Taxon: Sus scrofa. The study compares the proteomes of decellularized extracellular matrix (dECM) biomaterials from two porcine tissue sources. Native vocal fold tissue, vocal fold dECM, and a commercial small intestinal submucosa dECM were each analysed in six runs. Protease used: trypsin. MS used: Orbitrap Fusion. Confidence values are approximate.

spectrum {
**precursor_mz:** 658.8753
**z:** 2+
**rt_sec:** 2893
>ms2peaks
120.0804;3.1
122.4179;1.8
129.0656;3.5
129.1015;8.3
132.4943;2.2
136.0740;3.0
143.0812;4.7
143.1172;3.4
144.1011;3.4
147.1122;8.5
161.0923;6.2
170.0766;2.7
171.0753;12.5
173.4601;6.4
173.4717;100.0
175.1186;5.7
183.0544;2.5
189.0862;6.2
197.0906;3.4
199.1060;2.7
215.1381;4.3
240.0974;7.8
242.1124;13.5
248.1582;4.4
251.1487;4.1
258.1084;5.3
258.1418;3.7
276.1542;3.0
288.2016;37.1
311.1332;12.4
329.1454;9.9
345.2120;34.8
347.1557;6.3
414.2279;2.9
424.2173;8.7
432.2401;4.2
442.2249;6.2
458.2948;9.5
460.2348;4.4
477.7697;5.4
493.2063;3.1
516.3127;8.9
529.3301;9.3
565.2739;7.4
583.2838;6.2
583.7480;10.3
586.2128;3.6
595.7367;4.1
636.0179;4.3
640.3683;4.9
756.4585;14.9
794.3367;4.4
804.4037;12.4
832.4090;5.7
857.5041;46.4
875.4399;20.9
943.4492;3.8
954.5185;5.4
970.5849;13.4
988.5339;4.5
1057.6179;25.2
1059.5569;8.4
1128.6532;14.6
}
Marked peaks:
147.1122 → y1+
248.1582 → y2+
345.2120 → y3+
458.2948 → y4+
529.3301 → y5+
756.4585 → y7+
857.5041 → y8+
970.5849 → y9+
1057.6179 → y10+
1128.6532 → y11+
189.0862 → b2+
347.1557 → b4+
460.2348 → b5+
129.1015 → y1-H2O+
640.3683 → y6-NH3+
171.0753 → b2-H2O+
242.1124 → b3-H2O+
329.1454 → b4-H2O+
442.2249 → b5-H2O+
954.5185 → b10-H2O+
161.0923 → a2+
432.2401 → a5+
199.1060 → internal PT
215.1381 → internal LT
Potential peptides:
1) TSASLTVQALPTK (0.99)
PTMs: none
Molecular formula: C57H101N15O20
Theoretical neutral mass: 1315.7347 Da
Precursor mass error: +1.0 ppm
Bond coverage: 10 of 12
Neutral mass: 1315.736 Da
Order not shown by the fragments: T1-S2, V7-Q8